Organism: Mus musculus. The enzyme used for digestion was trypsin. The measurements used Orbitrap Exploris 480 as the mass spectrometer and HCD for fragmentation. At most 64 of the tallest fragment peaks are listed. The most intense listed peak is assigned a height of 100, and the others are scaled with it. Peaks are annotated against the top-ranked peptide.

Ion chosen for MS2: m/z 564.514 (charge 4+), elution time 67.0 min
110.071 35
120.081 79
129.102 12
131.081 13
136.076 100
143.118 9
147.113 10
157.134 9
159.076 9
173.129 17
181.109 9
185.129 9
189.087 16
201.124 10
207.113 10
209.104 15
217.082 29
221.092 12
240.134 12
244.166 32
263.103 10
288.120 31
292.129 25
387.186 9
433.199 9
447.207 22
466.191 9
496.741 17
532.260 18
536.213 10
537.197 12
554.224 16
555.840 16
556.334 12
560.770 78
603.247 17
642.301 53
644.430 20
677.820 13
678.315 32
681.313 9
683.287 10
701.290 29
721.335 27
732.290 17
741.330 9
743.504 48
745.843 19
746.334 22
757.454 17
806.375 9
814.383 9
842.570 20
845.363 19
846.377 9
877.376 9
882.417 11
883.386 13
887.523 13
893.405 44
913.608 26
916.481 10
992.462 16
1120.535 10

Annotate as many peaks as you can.
y1+ +K = 147.113, y2+ +P = 244.166, y6+ = 678.315, y7+ +Q = 806.375, y8+ +S = 893.405, y8++ = 447.207, y9++ +V = 496.741, y10++ +A = 532.260, y11+ +G = 1120.535, y11++ = 560.770, y12++ +Y = 642.301, y13++ +A = 677.820, y14++ +S = 721.335, b2+ +QY = 292.129, b4+ +FD = 554.224, b5+ +F = 701.290, b6+ +L = 814.383, y1-H2O+ = 129.102, b4-H2O+ = 536.213, b4-NH3+ = 537.197, b5-H2O+ = 683.287, int. SA-CO = 131.081, int. SA = 159.076, int. LS-CO = 173.129, int. LS = 201.124, int. YG = 221.092, int. FD = 263.103, Imm-H = 110.071, Imm-F = 120.081, Imm-Y = 136.076

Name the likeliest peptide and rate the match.
QYFDFLSAYGAVSQGHCHPK (0.99)

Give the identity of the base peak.
What appears at m/z 136.076 is Imm-Y, namely the immonium ion of tyrosine.

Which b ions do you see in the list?
b2, b4, b5 and b6.

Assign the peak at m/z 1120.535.
Ion: y11+. m/z: 1120.535. Corresponds to the last 11 residues (GAVSQGHCHPK), charge 1+.

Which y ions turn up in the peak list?
y1, y2, y6, y7, y8, y9, y10, y11, y12, y13 and y14.